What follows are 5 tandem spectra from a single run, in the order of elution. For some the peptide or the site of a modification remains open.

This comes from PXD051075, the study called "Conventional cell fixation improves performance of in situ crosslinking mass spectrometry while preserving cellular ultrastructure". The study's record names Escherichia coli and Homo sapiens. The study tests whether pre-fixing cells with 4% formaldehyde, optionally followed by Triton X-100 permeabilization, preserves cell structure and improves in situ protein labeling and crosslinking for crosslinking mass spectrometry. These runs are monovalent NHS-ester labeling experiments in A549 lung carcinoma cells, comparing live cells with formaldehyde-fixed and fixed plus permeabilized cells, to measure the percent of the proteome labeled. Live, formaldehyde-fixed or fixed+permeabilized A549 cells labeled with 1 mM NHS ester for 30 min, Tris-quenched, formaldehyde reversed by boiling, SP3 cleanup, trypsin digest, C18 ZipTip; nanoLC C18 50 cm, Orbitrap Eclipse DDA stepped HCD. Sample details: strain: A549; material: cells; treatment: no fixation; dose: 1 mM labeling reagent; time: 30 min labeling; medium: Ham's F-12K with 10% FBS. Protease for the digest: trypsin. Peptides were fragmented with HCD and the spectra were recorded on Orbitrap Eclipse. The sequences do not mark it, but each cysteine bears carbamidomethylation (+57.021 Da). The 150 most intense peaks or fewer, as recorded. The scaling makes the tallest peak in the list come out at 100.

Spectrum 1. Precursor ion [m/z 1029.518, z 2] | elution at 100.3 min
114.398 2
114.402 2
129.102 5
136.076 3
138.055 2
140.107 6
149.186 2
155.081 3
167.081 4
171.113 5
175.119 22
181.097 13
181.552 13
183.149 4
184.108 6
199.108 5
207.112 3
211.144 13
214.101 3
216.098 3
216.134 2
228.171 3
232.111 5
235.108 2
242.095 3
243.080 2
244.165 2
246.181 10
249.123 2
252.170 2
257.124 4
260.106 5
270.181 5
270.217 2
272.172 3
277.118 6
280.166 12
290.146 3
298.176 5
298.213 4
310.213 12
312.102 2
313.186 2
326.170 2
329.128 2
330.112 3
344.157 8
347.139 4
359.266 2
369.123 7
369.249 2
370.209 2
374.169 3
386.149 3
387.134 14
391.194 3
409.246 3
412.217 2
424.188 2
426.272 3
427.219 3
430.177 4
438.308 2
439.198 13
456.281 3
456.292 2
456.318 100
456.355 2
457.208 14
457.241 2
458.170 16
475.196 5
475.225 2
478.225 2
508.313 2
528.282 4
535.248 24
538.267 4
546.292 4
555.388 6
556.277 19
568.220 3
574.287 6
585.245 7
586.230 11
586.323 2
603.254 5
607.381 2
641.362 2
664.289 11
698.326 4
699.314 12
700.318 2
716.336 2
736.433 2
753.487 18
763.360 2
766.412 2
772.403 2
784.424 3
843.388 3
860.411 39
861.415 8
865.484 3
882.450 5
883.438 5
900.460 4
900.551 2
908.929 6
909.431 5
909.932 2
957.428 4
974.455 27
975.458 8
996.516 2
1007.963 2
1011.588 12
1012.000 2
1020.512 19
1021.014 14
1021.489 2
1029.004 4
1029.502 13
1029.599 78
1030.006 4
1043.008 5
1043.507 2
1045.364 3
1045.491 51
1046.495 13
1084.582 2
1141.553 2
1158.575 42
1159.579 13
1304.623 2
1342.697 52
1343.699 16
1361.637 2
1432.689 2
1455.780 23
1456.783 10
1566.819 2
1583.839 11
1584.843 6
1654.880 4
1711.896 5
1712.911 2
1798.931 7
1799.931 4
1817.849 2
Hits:
- QMSGAQIK[Propionyl]IANPVEGSTDR, 0.90
Calculated mass: 2057.0212 Da; Organism: Homo sapiens; Observed mass: 2057.021 Da
Fragment ions:
175.12,y1 +R
290.15,y2 +D
391.19,y3 +T
478.23,y4 +S
535.25,y5 +G
664.29,y6 +E
763.36,y7 +V
860.41,y8 +P
974.46,y9 +N
1045.49,y10 +A
1158.58,y11 +I
1342.70,y12 +K[Propionyl]
1455.78,y13 +I
1583.84,y14 +Q
1654.88,y15 +A
1711.90,y16 +G
1798.93,y17 +S
260.11,b2 +QM
347.14,b3 +S
475.20,b5 +GA
603.25,b6 +Q
716.34,b7 +I
900.46,b8 +K[Propionyl]
1084.58,b10 +IA
374.17,y3-NH3
843.39,y8-NH3
957.43,y9-NH3
1141.55,y11-NH3
1566.82,y14-NH3
242.10,b2-H2O
243.08,b2-NH3
329.13,b3-H2O
330.11,b3-NH3
386.15,b4-H2O
387.13,b4-NH3
458.17,b5-NH3
585.25,b6-H2O
586.23,b6-NH3
698.33,b7-H2O
699.31,b7-NH3
882.45,b8-H2O
883.44,b8-NH3
996.52,b9-NH3
232.11,a2
1020.51,precursor-H2O++
216.10,int SGA
257.12,int GAQ
270.22,int IK[Propionyl]-CO
298.21,int IK[Propionyl]
313.19,int AQI
326.17,int PVE
344.16,int SGAQ
369.25,int K[Propionyl]IA
370.21,int GAQI
426.27,int QIK[Propionyl]
700.32,b7-NH3 isotope
861.42,y8 isotope
975.46,y9 isotope
1021.01,precursor-H2O++ isotope
1046.50,y10 isotope
1159.58,y11 isotope
1343.70,y12 isotope
1456.78,y13 isotope
1584.84,y14 isotope
1712.91,y16 isotope
1799.93,y17 isotope

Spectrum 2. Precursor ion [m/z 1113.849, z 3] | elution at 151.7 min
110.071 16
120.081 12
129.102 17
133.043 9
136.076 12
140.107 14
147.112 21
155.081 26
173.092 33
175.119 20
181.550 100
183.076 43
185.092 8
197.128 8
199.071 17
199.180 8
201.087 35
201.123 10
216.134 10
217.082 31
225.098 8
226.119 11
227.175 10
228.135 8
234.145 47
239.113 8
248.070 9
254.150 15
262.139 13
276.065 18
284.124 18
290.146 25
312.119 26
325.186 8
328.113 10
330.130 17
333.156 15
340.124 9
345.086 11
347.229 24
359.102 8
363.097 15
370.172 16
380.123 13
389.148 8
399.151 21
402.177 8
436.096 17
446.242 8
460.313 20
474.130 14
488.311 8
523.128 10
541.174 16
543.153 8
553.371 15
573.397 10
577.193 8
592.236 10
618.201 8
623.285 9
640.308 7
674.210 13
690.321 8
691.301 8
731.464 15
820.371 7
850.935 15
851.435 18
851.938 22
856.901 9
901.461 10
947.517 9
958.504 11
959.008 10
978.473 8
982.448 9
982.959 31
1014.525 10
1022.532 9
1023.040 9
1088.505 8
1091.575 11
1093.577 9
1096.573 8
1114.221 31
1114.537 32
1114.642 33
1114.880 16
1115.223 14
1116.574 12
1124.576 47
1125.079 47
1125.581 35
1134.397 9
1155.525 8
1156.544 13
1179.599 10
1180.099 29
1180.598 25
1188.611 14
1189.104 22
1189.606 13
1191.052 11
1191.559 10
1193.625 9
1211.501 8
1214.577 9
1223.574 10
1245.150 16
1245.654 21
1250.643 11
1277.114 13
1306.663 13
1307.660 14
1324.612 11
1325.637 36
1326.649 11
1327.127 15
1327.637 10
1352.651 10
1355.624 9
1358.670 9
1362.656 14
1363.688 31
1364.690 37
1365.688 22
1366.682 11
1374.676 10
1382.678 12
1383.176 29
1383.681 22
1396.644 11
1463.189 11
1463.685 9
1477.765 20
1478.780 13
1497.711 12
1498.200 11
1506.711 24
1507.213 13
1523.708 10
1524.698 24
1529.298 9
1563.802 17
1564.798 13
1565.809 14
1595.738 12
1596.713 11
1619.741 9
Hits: unidentified
Observed mass: 3338.525 Da

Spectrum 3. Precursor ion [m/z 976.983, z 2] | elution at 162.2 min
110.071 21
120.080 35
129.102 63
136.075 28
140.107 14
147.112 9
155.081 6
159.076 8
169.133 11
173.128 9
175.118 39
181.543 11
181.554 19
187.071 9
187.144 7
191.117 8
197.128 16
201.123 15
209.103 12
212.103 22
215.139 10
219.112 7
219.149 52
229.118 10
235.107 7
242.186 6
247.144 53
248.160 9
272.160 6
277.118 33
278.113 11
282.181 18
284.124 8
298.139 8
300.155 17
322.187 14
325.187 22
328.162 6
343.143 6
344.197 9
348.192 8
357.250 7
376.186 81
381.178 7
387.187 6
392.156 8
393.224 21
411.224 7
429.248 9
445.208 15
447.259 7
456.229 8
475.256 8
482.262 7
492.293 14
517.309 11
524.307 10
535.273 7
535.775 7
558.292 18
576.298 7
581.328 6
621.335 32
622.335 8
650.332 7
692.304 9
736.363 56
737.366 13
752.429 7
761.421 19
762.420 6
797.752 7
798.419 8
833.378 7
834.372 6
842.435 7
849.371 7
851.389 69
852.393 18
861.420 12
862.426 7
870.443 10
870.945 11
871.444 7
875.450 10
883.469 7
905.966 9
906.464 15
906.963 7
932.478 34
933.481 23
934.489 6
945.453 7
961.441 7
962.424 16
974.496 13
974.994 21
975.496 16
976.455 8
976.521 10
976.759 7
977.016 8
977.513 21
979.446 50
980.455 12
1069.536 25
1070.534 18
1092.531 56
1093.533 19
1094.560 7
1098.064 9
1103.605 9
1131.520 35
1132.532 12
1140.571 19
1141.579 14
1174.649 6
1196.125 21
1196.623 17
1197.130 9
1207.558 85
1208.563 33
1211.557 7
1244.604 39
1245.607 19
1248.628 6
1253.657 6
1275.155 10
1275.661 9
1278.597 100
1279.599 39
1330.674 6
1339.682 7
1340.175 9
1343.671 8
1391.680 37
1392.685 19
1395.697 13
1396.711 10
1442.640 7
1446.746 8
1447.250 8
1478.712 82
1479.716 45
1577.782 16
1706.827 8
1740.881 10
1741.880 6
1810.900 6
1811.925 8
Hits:
- VFEVSLADLQN[Deamidated]DEVAFR, 0.99
Calculated mass: 1951.9527 Da; Organism: Homo sapiens; Observed mass: 1951.951 Da
Fragment ions:
175.12,y1 +R
322.19,y2 +F
393.22,y3 +A
492.29,y4 +V
621.34,y5 +E
736.36,y6 +D
851.39,y7 +N[Deamidated]
979.45,y8 +Q
1092.53,y9 +L
1207.56,y10 +D
1278.60,y11 +A
1391.68,y12 +L
1478.71,y13 +S
1577.78,y14 +V
1706.83,y15 +E
247.14,b2 +VF
376.19,b3 +E
475.26,b4 +V
833.38,y7-H2O
961.44,y8-H2O
962.42,y8-NH3
219.15,a2
348.19,a3
447.26,a4
159.08,int AD-CO
173.13,int SL-CO
187.07,int AD
191.12,int AF-CO
201.12,int SL
219.11,int AF
229.12,int EV
272.16,int SLA
277.12,int FE
300.16,int LAD
387.19,int SLAD
120.08,immonium F
622.34,y5 isotope
737.37,y6 isotope
852.39,y7 isotope
980.46,y8 isotope
1093.53,y9 isotope
1208.56,y10 isotope
1279.60,y11 isotope
1392.69,y12 isotope
1479.72,y13 isotope

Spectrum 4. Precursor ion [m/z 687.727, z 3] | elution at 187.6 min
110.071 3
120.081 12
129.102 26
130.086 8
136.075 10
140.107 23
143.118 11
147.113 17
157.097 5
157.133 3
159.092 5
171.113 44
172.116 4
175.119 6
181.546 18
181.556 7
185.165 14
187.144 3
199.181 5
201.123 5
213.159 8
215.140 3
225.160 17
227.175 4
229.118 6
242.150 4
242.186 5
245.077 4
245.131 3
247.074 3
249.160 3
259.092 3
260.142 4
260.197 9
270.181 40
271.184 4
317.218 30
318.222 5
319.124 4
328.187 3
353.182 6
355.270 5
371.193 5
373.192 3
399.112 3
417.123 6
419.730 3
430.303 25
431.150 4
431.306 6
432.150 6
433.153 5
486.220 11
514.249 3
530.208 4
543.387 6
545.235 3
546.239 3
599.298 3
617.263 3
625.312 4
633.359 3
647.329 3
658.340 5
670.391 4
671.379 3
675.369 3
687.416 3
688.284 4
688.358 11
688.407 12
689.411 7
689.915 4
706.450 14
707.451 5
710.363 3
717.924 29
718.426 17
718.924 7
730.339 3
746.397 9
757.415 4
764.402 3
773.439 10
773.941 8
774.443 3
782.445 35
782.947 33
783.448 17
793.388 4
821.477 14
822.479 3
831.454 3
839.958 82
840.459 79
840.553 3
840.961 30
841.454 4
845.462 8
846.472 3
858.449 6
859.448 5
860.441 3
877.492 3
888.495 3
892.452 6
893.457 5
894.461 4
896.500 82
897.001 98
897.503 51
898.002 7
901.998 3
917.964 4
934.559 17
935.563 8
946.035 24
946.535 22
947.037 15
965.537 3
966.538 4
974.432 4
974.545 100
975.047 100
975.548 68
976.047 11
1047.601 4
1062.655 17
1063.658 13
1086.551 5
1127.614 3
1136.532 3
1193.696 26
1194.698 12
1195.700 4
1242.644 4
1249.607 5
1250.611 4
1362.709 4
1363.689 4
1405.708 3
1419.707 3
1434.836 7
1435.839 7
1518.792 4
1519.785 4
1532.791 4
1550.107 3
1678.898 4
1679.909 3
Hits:
- IGVLDEGK[Propionyl]MKLDYILGLK, 0.90
Calculated mass: 2060.1592 Da; Organism: Homo sapiens; Observed mass: 2060.159 Da
Fragment ions:
147.11,y1 +K
260.20,y2 +L
317.22,y3 +G
430.30,y4 +L
543.39,y5 +I
706.45,y6 +Y
821.48,y7 +D
934.56,y8 +L
1062.66,y9 +K
1193.70,y10 +M
1434.84,y12 +GK[Propionyl]
717.92,y12++
782.45,y13++ +E
1678.90,y14 +D
839.96,y14++
896.50,y15++ +L
946.04,y16++ +V
974.55,y17++ +G
171.11,b2 +IG
270.18,b3 +V
1127.61,b10
1518.79,b13 +LDY
129.10,y1-H2O
130.09,y1-NH3
773.44,y13-H2O++
965.54,y17-H2O++
143.12,a2
242.19,a3
157.10,int GV
185.17,int VL-CO
199.18,int IL-CO
201.12,int LD-CO
213.16,int VL
227.18,int IL
229.12,int LD
242.15,int GK[Propionyl]
245.08,int DE
260.14,int MK
328.19,int VLD
353.18,int EGK[Propionyl]-H2O
371.19,int EGK[Propionyl]
373.19,int GK[Propionyl]M
486.22,int DEGK[Propionyl]
136.08,immonium Y
172.12,b2 isotope
271.18,b3 isotope
318.22,y3 isotope
431.31,y4 isotope
707.45,y6 isotope
718.43,y12++ isotope
718.92,y12++ 2nd isotope
773.94,y13-H2O++ isotope
774.44,y13-H2O++ 2nd isotope
782.95,y13++ isotope
783.45,y13++ 2nd isotope
822.48,y7 isotope
840.46,y14++ isotope
840.96,y14++ 2nd isotope
897.00,y15++ isotope
897.50,y15++ 2nd isotope
898.00,y15++ 3rd isotope
935.56,y8 isotope
946.54,y16++ isotope
947.04,y16++ 2nd isotope
975.05,y17++ isotope
975.55,y17++ 2nd isotope
976.05,y17++ 3rd isotope
1063.66,y9 isotope
1194.70,y10 isotope
1195.70,y10 2nd isotope
1435.84,y12 isotope
1519.79,b13 isotope
1679.91,y14 isotope

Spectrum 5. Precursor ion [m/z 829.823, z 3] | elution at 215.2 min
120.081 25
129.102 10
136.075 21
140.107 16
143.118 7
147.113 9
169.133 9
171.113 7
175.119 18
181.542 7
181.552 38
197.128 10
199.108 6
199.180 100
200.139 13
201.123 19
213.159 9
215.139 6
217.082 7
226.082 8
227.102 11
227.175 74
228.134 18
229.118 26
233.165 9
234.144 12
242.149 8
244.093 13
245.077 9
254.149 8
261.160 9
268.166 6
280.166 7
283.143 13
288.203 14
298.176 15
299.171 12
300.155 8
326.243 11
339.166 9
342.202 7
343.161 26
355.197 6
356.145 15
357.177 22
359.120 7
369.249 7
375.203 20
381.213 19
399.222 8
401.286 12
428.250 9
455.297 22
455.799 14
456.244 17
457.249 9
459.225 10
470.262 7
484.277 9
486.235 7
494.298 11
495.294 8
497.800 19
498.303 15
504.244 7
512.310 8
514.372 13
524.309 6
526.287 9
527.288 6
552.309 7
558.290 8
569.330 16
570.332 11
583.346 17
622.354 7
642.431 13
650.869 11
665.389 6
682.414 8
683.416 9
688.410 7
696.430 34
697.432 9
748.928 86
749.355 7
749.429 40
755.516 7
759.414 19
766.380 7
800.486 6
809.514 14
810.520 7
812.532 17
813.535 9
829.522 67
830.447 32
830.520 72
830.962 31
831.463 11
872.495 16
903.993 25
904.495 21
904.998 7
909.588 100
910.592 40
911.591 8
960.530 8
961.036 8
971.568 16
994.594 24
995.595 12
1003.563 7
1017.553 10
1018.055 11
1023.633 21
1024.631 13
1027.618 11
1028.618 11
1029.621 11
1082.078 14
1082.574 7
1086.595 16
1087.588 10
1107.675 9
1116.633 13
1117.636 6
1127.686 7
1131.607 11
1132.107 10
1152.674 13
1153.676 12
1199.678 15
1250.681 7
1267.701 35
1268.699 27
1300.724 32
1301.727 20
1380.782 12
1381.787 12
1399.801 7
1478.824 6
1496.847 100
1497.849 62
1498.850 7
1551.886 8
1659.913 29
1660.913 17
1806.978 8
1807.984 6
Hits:
- LAK[Propionyl]DVLIQGLIDENPGLQLIIR, 0.90
Calculated mass: 2486.4472 Da; Organism: Homo sapiens; Observed mass: 2486.447 Da
Fragment ions:
175.12,y1 +R
288.20,y2 +I
401.29,y3 +I
514.37,y4 +L
642.43,y5 +Q
755.52,y6 +L
812.53,y7 +G
909.59,y8 +P
455.30,y8++
1023.63,y9 +N
1152.67,y10 +E
1267.70,y11 +D
1380.78,y12 +I
369.25,b3 +LAK[Propionyl]
484.28,b4 +D
583.35,b5 +V
696.43,b6 +L
809.51,b7 +I
994.59,b9 +QG
497.80,b9++
1107.68,b10 +L
1250.68,y11-NH3
268.17,int PGL
299.17,int IQG
326.24,int VLI
342.20,int LID
359.12,int DEN
399.22,int K[Propionyl]DV
470.26,int AK[Propionyl]DV
512.31,int K[Propionyl]DVL
455.80,y8++ isotope
498.30,b9++ isotope
697.43,b6 isotope
810.52,b7 isotope
813.54,y7 isotope
910.59,y8 isotope
911.59,y8 2nd isotope
995.60,b9 isotope
1024.63,y9 isotope
1153.68,y10 isotope
1268.70,y11 isotope
1381.79,y12 isotope